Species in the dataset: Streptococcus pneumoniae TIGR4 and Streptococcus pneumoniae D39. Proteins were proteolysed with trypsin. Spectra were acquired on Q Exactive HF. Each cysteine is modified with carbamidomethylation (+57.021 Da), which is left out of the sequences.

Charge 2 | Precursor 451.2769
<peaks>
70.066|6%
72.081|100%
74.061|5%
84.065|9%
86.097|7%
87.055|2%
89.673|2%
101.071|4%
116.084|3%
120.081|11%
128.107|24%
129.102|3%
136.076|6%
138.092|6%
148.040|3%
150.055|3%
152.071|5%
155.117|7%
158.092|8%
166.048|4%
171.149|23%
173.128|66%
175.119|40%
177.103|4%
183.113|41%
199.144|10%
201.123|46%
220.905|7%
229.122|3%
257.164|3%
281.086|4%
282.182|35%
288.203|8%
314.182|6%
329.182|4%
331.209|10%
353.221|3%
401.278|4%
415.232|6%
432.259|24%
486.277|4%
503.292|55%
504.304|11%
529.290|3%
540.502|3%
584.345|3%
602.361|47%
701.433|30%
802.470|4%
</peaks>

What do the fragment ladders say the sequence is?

The neutral mass of the precursor (m/z 451.2769, 2+) is 900.539 Da.

y series, C-terminal residue first, counted from water plus a proton (19.018):
y1 175.119: +156.101 = R
y? 331.209: +156.090 = a mass that would fit R, or G + V
y? 432.259: +101.050 = T
y? 503.292: +71.033 = A
y? 602.361: +99.069 = V
y? 701.433: +99.072 = V
y? 802.470: +101.037 = T
Subtracting the last y ion from MH+: 99.08 = V

Putting the steps together: VTVVAT<gap 156.090>R. This is not a full sequence.

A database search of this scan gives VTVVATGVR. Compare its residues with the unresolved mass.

The gap of 156.090 is GV, calculated 156.090.
The whole peptide comes to 900.539 Da, against 900.539 measured.

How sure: firm
Matched peaks: 72.081 [immonium V] | 173.128 [a2] | 503.292 [y5] | 602.361 [y6] | 201.123 [b2] | 183.113 [b2-H2O] | 175.119 [y1] | 282.182 [b3-H2O] | 701.433 [y7] | 432.259 [y4] | 171.149 [internal VV-CO] | 199.144 [internal VV] | 331.209 [y3] | 158.092 [y1-NH3] | 314.182 [y3-NH3] | 415.232 [y4-NH3] | 74.061 [immonium T] | 802.470 [y8] | 329.182 [internal VATG] | 584.345 [y6-H2O] | 257.164 [y2-NH3]